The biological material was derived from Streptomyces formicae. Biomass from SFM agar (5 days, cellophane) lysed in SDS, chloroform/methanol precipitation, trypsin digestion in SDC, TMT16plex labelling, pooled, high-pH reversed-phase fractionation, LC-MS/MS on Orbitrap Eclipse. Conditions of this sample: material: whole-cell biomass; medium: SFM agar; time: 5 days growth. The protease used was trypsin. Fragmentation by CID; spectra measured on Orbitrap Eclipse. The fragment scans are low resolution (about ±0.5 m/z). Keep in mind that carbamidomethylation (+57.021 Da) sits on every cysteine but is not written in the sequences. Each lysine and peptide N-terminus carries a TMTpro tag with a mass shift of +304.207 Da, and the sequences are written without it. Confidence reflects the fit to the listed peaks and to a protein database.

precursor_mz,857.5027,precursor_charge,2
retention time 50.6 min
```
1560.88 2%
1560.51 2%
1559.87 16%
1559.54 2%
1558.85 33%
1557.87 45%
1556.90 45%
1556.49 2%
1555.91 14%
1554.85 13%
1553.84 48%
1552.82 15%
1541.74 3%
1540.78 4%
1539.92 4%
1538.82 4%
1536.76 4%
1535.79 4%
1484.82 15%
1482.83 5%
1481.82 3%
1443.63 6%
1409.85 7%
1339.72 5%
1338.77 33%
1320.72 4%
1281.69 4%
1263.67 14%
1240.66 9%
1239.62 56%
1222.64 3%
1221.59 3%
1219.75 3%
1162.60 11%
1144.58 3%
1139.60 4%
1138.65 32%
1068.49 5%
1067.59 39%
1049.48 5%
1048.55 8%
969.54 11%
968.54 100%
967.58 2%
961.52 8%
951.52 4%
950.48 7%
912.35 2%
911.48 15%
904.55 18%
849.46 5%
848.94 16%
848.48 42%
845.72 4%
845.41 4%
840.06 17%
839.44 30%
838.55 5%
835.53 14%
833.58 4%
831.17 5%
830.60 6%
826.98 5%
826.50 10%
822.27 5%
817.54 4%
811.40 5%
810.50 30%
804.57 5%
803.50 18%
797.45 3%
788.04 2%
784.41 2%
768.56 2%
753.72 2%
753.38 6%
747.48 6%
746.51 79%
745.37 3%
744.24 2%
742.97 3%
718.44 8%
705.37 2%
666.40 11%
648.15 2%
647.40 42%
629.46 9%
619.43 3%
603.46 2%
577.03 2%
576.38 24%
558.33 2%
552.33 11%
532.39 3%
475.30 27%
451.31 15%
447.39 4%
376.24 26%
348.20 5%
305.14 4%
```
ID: AVTAVGTGSNTK (99%)
Elemental formula: C61[13C]14H130N16[15N]4O24; Theoretical neutral mass: 1712.9918 Da; Precursor mass error: -0.6 ppm; Intensity explained: 62%; Cleavages seen: 11 of 11; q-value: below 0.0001; Species: Streptomyces formicae
Matched peaks:
m/z 348.20: a(1)
m/z 376.24: b(1)
m/z 451.31: y(1)
m/z 475.30: b(2)
m/z 552.33: y(2)
m/z 558.33: b(3)-H2O
m/z 576.38: b(3)
m/z 619.43: a(4)
m/z 629.46: b(4)-H2O
m/z 647.40: b(4)
m/z 666.40: y(3)
m/z 718.44: a(5)
m/z 746.51: b(5)
m/z 747.48: b(5) isotope
m/z 753.38: y(4)
m/z 803.50: b(6)
m/z 804.57: b(6) isotope
m/z 810.50: y(5)
m/z 811.40: y(5) isotope
m/z 848.48: precursor-H2O++
m/z 904.55: b(7)
m/z 911.48: y(6)
m/z 912.35: y(6) isotope
m/z 950.48: y(7)-H2O
m/z 961.52: b(8)
m/z 968.54: y(7)
m/z 969.54: y(7) isotope
m/z 1048.55: b(9)
m/z 1049.48: b(9) isotope
m/z 1067.59: y(8)
m/z 1068.49: y(8) isotope
m/z 1138.65: y(9)
m/z 1139.60: y(9) isotope
m/z 1144.58: b(10)-H2O
m/z 1162.60: b(10)
m/z 1221.59: y(10)-H2O
m/z 1239.62: y(10)
m/z 1240.66: y(10) isotope
m/z 1263.67: b(11)
m/z 1320.72: y(11)-H2O
m/z 1338.77: y(11)
m/z 1339.72: y(11) isotope